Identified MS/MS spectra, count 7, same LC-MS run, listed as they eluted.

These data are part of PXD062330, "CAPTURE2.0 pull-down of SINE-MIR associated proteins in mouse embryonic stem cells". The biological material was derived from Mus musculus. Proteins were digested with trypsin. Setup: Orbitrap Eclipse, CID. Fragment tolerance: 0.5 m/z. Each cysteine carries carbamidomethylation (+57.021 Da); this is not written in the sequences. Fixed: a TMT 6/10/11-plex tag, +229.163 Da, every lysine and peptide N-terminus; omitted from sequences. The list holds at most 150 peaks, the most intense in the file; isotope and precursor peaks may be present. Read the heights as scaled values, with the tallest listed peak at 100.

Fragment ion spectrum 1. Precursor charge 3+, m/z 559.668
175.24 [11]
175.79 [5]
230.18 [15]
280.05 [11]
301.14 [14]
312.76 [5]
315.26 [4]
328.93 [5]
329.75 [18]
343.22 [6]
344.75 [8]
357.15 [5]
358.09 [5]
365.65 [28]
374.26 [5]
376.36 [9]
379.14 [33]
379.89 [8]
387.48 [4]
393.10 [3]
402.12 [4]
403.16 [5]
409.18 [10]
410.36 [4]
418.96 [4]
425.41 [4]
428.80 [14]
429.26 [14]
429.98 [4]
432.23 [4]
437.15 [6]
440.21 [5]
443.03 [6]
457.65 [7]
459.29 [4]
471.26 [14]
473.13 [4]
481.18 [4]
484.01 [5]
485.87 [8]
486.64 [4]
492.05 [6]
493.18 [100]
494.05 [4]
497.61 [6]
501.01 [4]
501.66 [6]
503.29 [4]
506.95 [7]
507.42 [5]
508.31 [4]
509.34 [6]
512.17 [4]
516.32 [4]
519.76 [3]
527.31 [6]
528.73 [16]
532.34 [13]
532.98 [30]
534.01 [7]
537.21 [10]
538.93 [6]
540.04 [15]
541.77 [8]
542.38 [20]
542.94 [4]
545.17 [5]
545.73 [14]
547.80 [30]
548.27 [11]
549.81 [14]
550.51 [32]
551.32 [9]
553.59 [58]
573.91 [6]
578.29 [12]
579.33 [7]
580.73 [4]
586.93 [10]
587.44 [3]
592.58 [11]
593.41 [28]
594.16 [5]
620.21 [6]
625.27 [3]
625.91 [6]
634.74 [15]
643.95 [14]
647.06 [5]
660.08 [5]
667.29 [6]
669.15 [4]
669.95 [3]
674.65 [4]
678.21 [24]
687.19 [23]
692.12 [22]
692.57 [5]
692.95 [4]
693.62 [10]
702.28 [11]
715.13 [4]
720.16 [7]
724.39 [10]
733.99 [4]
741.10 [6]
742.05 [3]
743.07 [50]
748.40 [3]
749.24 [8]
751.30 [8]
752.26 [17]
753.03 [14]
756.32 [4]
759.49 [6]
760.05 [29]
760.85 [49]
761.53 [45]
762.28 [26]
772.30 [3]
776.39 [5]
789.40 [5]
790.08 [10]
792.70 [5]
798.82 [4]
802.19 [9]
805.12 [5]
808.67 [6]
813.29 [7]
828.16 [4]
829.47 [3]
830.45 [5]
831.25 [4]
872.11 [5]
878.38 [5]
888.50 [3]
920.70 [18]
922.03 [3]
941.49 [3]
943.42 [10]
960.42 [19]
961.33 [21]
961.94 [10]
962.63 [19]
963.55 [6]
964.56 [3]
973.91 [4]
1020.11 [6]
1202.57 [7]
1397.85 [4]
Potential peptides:
1. KAVVEISTSER, probability 0.99
PTMs: only the fixed ones
Protein's organism: Mus musculus
Observed mass: 1675.982 Da
Stretches of unproven order: S9-E10
Fragment ions: b_5++ = 493.18, p-H2O+++ = 553.59, b_10-H2O++ = 743.07, b_3++ = 379.14, b_7++ = 593.41, b_2++ = 329.75, b_10++ = 752.26, b_6++ = 549.81, b_8++ = 643.95, b_4++ = 428.80, y_10++ = 545.73, y_1 = 175.24, b_1 = 587.44

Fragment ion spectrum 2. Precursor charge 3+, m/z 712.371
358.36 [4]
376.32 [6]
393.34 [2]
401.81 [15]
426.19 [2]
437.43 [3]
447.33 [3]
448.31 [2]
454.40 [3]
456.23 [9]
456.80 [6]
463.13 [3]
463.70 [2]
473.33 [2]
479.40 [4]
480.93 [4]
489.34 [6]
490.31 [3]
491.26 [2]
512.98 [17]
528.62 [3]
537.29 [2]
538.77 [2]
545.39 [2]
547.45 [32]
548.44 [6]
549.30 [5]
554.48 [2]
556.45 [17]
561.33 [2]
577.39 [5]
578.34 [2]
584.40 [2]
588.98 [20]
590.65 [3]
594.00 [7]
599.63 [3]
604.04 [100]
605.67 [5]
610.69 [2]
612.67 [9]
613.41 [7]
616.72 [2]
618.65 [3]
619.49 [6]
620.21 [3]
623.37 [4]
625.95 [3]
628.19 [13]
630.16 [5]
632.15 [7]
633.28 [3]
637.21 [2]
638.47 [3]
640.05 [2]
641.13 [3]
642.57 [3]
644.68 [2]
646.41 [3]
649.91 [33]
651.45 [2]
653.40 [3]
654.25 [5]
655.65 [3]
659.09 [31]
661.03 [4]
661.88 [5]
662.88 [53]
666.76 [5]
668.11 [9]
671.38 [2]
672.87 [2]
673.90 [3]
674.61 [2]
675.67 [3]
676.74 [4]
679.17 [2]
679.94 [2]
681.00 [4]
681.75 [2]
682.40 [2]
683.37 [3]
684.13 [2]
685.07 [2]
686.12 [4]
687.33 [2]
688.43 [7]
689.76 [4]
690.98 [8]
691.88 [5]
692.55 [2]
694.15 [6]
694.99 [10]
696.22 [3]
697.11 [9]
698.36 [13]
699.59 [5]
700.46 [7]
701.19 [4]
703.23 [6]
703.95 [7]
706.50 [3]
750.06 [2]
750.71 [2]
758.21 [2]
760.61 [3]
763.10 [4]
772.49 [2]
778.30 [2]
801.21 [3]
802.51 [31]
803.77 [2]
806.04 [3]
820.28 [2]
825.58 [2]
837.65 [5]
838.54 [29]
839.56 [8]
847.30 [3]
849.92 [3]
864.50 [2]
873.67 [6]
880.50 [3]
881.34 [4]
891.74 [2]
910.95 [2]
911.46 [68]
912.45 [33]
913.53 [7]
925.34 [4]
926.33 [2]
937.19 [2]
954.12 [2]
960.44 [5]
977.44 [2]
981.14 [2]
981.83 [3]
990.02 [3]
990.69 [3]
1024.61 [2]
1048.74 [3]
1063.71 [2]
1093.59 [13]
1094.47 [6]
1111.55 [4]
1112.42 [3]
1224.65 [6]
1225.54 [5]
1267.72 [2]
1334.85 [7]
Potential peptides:
1. CVDSSFVSLPVPESNLR, probability 0.99
PTMs: only the fixed ones
Protein's organism: Mus musculus
Observed mass: 2134.091 Da
Stretches of unproven order: C1-D3, S4-L9, P10-S14, N15-R17
Fragment ions: b_3 = 604.04, y_8 = 911.46, y_8 13C = 912.45, y_9++ or b_7++ = 512.98, y_10++ or b_8++ = 556.45, y_3 = 401.81, y_8++ = 456.23, b_9++ = 612.67, y_6-H2O = 697.11

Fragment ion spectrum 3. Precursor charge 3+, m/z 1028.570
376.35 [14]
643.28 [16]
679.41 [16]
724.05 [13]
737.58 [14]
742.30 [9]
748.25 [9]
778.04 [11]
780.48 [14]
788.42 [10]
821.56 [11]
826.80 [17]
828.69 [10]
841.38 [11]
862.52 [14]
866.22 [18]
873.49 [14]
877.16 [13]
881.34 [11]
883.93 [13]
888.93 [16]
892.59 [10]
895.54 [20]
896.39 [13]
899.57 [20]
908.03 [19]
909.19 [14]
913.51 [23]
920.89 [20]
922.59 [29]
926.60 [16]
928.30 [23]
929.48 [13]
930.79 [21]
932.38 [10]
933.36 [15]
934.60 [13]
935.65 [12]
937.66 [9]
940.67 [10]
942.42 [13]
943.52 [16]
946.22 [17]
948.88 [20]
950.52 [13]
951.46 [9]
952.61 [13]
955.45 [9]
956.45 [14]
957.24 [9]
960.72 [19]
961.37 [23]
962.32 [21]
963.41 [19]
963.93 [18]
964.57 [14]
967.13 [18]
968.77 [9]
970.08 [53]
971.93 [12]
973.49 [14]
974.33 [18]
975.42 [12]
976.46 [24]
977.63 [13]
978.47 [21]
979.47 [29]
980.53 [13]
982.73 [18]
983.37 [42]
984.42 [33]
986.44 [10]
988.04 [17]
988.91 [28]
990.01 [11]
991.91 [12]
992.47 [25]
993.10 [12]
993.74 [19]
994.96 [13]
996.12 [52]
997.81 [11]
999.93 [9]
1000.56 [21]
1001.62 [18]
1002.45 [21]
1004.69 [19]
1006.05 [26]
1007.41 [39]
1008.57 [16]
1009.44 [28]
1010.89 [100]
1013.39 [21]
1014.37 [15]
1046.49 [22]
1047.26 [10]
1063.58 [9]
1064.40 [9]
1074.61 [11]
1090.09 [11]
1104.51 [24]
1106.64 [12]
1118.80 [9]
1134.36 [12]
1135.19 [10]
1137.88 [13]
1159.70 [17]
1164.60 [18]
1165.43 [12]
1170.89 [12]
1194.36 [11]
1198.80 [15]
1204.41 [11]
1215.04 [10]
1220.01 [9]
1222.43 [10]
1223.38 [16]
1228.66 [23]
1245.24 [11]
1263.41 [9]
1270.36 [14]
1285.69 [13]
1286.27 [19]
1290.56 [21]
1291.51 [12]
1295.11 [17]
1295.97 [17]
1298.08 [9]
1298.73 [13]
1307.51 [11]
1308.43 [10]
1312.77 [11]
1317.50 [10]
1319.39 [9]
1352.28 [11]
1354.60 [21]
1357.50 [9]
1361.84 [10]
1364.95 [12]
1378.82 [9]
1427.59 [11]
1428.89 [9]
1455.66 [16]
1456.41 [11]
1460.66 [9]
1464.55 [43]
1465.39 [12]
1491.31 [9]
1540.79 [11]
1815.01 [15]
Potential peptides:
1. QLGLTMQYPEGYLEALANKEK, probability 0.90
PTMs: only the fixed ones
Protein's organism: Mus musculus
Observed mass: 3082.688 Da
Stretches of unproven order: Q1-L2, G3-L4, T5-M6, Q7-Y8, P9-A17, N18-E20
Fragment ions: b_7-H2O = 983.37, b_7-H2O 13C = 984.42, y_4 = 976.46, y_13++ = 960.72, b_8 = 1164.60, b_6 = 873.49, y_3 or b_13++ = 862.52, y_1 = 376.35, y_4 13C = 977.63, b_8 13C = 1165.43, y_19++ = 1307.51, y_17++ = 1222.43

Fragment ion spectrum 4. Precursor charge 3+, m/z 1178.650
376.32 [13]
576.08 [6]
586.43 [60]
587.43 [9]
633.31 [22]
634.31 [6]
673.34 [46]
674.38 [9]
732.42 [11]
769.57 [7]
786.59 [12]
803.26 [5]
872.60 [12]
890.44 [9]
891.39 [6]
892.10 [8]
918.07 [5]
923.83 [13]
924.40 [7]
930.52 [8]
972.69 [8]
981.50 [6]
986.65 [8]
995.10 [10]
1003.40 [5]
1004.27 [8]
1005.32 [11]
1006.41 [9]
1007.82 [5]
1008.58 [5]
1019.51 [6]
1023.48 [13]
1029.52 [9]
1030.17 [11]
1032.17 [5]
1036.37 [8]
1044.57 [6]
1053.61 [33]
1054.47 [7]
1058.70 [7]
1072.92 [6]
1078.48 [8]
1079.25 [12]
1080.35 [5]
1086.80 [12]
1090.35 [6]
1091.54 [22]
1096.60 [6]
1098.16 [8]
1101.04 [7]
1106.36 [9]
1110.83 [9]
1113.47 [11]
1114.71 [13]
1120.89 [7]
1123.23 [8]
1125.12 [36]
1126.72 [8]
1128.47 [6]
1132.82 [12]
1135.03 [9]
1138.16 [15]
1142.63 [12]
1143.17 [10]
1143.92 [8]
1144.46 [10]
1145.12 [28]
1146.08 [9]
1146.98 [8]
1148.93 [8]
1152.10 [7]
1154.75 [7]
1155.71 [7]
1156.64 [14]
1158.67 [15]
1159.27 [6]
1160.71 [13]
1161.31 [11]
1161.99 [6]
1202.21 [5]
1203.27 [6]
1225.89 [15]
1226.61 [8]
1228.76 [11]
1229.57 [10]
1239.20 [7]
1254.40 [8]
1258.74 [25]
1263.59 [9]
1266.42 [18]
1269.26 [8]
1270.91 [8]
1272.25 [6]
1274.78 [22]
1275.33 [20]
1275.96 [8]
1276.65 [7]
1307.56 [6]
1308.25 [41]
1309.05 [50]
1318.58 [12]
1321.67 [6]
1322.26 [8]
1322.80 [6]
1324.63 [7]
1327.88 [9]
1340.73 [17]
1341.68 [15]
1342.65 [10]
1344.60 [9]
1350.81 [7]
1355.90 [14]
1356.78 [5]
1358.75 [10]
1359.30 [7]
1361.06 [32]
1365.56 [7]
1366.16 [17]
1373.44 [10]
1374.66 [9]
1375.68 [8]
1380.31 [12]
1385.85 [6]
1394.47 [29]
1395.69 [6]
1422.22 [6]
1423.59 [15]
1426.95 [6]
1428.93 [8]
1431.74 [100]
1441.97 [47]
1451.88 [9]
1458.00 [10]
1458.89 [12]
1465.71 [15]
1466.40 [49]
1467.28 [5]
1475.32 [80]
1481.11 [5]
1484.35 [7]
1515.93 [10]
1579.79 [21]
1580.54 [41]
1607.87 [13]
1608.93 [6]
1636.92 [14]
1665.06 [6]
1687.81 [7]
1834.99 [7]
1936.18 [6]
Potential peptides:
1. GSM(+15.99)GTGVGLGGFGGAGVGGITAVTVNQSLLSPLK, probability 0.99
PTMs: oxidation on M3
Protein's organism: Mus musculus
Observed mass: 3532.928 Da
Stretches of unproven order: G1-G8, L9-F12, G14-V17, G18-I20, T21-V23, P32-L33
Fragment ions: b_30++ = 1431.74, y_3 = 586.43, b_28-H2O++ = 1309.05, y_4 = 673.34, b_23++ = 1053.61, a_11 = 1091.54, b_27++ = 1274.78, b_33++ = 1579.79, b_12 = 1266.42, b_31-H2O++ = 1465.71, b_17 = 1607.87, y_1 = 376.32, y_8 = 1114.71, y_5 = 786.59, b_28++ = 1318.58, y_9 = 1228.76, y_9 13C = 1229.57, b_22-H2O++ = 995.10, y_22++ = 1135.03, y_4 13C = 674.38, y_3 13C = 587.43, y_21++ = 1106.36, y_10 = 1327.88, y_11 = 1428.93, y_7 = 986.65, b_20 = 1834.99, b_30-H2O++ = 1422.22, b_17 13C = 1608.93, y_8-H2O = 1096.60, y_26++ = 1321.67, b_20++ = 918.07

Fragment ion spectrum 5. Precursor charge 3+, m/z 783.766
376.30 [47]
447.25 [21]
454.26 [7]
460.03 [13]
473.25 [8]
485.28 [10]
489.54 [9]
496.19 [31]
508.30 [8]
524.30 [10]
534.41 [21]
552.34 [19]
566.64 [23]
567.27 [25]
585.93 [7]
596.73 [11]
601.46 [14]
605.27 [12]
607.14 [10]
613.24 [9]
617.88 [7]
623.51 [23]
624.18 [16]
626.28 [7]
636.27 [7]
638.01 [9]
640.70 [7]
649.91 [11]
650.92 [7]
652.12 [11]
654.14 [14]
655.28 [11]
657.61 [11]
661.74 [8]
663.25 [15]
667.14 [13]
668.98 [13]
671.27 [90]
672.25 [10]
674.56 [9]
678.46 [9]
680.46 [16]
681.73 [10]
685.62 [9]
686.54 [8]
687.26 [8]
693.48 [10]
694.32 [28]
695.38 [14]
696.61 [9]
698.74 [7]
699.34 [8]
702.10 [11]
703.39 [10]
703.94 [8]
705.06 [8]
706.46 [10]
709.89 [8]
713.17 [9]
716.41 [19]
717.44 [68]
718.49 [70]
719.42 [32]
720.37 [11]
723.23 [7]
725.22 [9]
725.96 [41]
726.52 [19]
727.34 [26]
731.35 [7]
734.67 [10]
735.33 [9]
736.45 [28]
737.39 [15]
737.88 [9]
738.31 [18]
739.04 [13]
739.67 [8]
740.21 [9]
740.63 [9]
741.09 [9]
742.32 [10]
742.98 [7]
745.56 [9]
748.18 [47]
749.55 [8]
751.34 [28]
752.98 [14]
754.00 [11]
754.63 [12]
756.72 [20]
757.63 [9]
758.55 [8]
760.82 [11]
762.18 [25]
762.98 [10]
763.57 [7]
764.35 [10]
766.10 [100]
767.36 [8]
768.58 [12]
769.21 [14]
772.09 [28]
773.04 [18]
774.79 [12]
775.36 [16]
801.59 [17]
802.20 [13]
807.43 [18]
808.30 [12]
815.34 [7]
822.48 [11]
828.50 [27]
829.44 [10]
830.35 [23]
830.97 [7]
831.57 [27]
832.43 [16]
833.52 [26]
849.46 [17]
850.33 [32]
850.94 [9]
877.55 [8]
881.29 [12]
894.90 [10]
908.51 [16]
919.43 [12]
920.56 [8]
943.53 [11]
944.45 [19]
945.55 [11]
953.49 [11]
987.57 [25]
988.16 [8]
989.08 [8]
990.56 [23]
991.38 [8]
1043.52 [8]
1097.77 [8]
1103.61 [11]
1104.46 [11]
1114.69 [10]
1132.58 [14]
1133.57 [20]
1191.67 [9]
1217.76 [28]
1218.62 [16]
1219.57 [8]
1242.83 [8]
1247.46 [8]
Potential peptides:
1. SLIDNFALNPDILCSAK, probability 0.99
PTMs: only the fixed ones
Protein's organism: Mus musculus
Observed mass: 2348.276 Da
Stretches of unproven order: S1-F6, P10-I12
Fragment ions: y_1 = 376.30, y_4 = 694.32, b_9 = 1217.76, b_12++ = 772.09, b_13++ = 828.50, b_16++ = 987.57, b_7 = 990.56, y_2 = 447.25, y_3 = 534.41, b_8++ = 552.34, y_5 = 807.43, b_9 13C = 1218.62, b_14++ = 908.51, y_10++ = 680.46, y_4 13C = 695.38, y_8 = 1132.58, y_5 13C = 808.30, b_6 = 919.43, b_8 = 1103.61, b_7 13C = 991.38

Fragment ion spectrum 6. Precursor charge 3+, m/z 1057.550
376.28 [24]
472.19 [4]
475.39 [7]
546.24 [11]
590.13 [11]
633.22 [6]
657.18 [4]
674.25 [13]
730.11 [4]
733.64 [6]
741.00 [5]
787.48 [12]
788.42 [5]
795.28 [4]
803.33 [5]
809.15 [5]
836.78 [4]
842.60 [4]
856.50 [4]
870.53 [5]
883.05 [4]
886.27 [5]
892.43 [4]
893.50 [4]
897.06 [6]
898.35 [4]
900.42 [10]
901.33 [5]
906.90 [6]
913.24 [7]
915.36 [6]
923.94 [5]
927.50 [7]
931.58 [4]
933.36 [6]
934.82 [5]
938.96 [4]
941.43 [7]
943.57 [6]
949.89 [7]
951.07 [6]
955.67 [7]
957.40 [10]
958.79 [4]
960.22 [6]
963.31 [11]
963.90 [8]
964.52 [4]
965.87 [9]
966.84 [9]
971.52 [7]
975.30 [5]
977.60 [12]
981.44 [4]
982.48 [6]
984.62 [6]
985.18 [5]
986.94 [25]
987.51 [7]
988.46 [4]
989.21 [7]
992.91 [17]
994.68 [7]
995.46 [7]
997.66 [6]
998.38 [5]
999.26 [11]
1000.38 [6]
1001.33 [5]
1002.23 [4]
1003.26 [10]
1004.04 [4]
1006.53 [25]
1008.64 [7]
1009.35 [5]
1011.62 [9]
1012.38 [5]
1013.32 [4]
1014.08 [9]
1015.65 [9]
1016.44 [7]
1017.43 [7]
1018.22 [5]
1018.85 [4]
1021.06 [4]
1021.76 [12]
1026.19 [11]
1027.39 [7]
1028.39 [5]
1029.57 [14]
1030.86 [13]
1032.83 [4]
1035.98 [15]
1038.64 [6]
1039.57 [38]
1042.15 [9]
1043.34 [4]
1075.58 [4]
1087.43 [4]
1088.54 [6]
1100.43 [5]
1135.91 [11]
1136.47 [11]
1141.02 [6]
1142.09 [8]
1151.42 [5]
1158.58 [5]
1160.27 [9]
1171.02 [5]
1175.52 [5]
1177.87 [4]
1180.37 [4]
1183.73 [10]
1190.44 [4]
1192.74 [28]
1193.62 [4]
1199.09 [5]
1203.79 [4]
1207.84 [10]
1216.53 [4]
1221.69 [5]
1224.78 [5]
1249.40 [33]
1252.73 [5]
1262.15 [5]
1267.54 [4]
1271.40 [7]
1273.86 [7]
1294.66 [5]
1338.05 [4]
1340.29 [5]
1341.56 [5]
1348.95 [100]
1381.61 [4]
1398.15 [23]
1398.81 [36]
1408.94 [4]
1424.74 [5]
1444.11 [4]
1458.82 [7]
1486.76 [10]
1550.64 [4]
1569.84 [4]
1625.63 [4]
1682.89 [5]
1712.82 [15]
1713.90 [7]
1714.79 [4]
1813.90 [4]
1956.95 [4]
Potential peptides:
1. SSGEPAQDSPDWLIGEDWALLQAVK, probability 0.90
PTMs: only the fixed ones
Protein's organism: Mus musculus
Observed mass: 3169.628 Da
Stretches of unproven order: S1-E4, P5-Q7, D8-S9, P10-W12, G15-W18
Fragment ions: b_23++ = 1348.95, b_21++ = 1249.40, b_20++ = 1192.74, y_1 = 376.28, b_24++ = 1398.15, b_14 = 1712.82, y_4 = 674.25, y_5 = 787.48, b_4 = 590.13, y_3 = 546.24, b_19++ = 1136.47, b_20-H2O++ = 1183.73, b_12 = 1486.76, y_6 = 900.42, y_16++ = 1042.15, y_7 = 971.52, b_14 13C = 1713.90, y_2 = 475.39, y_11 = 1458.82, b_9 = 1088.54, b_7 = 886.27, y_5 13C = 788.42, y_6 13C = 901.33

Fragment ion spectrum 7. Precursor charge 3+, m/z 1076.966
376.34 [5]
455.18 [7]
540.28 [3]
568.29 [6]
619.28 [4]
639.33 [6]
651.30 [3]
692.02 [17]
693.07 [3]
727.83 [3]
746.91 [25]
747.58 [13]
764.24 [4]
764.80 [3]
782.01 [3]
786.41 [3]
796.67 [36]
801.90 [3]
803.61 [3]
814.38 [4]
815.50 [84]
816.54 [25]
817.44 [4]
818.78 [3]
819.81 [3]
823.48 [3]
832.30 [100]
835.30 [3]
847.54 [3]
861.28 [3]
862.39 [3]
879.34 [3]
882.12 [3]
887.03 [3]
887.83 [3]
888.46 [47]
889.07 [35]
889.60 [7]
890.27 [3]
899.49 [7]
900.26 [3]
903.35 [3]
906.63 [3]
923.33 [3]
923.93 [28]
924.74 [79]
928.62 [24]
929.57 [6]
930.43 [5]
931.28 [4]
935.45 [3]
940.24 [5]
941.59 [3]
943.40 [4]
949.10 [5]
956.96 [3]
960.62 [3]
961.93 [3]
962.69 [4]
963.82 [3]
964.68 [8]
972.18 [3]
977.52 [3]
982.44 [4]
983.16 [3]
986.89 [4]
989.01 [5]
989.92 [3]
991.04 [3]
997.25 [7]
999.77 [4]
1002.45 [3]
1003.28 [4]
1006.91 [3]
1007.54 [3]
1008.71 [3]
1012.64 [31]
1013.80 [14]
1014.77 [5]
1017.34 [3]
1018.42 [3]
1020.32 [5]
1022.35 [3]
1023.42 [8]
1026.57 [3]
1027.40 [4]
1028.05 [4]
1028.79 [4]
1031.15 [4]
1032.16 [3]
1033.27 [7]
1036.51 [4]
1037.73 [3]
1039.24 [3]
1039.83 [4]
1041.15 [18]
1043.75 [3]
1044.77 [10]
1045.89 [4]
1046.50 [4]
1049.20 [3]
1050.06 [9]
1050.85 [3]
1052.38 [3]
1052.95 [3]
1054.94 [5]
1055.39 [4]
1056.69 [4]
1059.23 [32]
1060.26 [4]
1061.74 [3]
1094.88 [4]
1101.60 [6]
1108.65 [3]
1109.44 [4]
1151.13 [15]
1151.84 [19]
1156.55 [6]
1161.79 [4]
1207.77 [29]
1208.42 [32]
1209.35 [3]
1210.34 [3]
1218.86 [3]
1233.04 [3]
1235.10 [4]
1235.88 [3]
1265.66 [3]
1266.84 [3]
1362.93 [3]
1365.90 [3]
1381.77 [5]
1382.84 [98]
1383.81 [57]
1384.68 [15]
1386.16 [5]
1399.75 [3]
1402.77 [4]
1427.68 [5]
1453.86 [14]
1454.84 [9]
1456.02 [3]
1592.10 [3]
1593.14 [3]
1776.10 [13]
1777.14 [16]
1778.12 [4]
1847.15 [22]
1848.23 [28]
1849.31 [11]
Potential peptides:
1. INVETIIGPVQVVALAPEEVIPVDQK, probability 0.99
PTMs: only the fixed ones
Protein's organism: Mus musculus
Observed mass: 3227.876 Da
Stretches of unproven order: I1-T5, G8-V12, P17-V20, P22-Q25
Fragment ions: b_14++ = 832.30, y_10 = 1382.84, y_5 = 815.50, y_10 13C = 1383.81, b_15++ = 888.46, b_13++ = 796.67, b_7 = 1012.64, b_21++ = 1207.77, b_16++ = 923.93, b_16 13C = 1848.23, y_5 13C = 816.54, b_12++ = 746.91, y_6 = 928.62, b_16 = 1847.15, y_10++ = 692.02, b_15 13C = 1777.14, b_20++ = 1151.13, b_7 13C = 1013.80, y_11 = 1453.86, b_15 = 1776.10, y_11 13C = 1454.84, b_6 = 899.49, y_6 13C = 929.57, y_1 = 376.34, b_5 = 786.41